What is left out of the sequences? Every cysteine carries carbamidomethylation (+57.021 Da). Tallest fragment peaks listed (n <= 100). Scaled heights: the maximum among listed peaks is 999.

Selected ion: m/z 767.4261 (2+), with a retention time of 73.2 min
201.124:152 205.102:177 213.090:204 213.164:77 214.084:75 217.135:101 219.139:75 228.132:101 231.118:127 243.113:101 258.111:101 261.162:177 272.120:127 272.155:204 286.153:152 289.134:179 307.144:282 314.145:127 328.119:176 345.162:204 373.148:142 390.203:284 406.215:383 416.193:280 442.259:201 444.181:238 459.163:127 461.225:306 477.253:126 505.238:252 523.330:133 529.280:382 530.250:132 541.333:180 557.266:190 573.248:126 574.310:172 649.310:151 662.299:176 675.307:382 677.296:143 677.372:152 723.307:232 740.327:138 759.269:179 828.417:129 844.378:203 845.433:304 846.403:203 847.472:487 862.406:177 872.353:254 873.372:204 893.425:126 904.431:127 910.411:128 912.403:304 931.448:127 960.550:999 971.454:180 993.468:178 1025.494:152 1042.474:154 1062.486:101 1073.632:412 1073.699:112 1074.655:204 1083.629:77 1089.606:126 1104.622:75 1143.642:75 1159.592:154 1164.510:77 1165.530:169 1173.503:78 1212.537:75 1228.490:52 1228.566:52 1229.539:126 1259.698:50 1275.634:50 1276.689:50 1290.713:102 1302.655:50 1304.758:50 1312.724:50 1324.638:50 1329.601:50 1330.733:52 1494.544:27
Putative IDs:
* FGANAILGISLAVCK (0.99)
Calculated monoisotopic mass: 1532.8385 Da
Matched intensity: 26%
Backbone bonds with an ion: 7 of 14
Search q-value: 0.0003
Residues whose order the peaks leave open: F1-A5, G8-I9, S10-L11, C14-K15
Annotation:
m/z 289.13: y2-H2O
m/z 307.14: y2
m/z 314.15: int. GANA
m/z 373.15: b4-NH3
m/z 406.22: y3
m/z 444.18: b5-NH3
m/z 477.25: y4
m/z 557.27: b6-NH3
m/z 574.31: b6
m/z 677.37: y6
m/z 847.47: y8
m/z 960.55: y9
m/z 1073.63: y10
m/z 1312.72: y13-NH3

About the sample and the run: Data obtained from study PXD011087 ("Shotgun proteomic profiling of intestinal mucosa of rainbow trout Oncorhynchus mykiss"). The sample comes from Oncorhynchus mykiss. Experimental condition: material: posterior intestinal mucosa; treatment: Yersinia ruckeri biotype 2 (A7959-11) bath exposure; time: 3 days post exposure; extract: FASP tryptic digest. The digest was prepared with trypsin. The measurements were made on TripleTOF 5600.